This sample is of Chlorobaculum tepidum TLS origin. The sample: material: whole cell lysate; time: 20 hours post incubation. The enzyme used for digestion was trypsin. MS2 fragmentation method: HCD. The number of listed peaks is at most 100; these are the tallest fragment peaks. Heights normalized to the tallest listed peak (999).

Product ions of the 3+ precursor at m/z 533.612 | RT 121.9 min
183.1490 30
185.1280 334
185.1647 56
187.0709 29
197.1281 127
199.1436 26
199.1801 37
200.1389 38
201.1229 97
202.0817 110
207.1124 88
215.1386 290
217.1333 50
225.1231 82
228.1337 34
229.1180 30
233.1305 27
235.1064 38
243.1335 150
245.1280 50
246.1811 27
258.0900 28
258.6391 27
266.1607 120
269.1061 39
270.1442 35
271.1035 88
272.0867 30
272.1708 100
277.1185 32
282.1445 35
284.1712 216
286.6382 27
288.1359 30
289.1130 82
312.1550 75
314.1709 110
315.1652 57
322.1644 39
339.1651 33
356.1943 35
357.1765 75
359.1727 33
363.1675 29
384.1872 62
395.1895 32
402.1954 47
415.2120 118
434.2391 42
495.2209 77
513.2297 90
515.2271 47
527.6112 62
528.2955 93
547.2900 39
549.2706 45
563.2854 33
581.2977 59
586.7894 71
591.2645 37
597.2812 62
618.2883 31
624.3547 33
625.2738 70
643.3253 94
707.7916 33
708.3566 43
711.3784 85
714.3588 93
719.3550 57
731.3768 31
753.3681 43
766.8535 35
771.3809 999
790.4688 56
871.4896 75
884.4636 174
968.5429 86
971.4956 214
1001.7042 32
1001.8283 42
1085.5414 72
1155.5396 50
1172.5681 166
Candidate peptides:
- ALELSNSIGADLMHK (confidence 0.99)
Molecular formula: C68H115N19O23S | Theoretical neutral mass: 1597.8134 Da | Matched intensity: 63% | Bond coverage: 12 of 14 | Precursor neutral mass: 1597.814 Da
Peak annotations: 185.1280 = b2+, 187.0709 = internal AD, 201.1229 = internal LS, 202.0817 = internal SN, 215.1386 = internal LE-CO, 225.1231 = internal LE-H2O, 229.1180 = internal DL, 243.1335 = internal LE, 266.1607 = y2-H2O+, 269.1061 = internal MH, 271.1035 = internal SNS-H2O, 284.1712 = y2+, 289.1130 = internal SNS, 314.1709 = b3+, 315.1652 = internal LSN, 322.1644 = y5++, 357.1765 = internal IGAD, 402.1954 = internal LSNS, 415.2120 = y3+, 527.6112 = precursor-H2O+++, 528.2955 = y4+, 586.7894 = y11++, 643.3253 = y5+, 714.3588 = y6+, 753.3681 = y7-H2O+, 771.3809 = y7+, 884.4636 = y8+, 971.4956 = y9+, 1085.5414 = y10+, 1155.5396 = y11-NH3+, 1172.5681 = y11+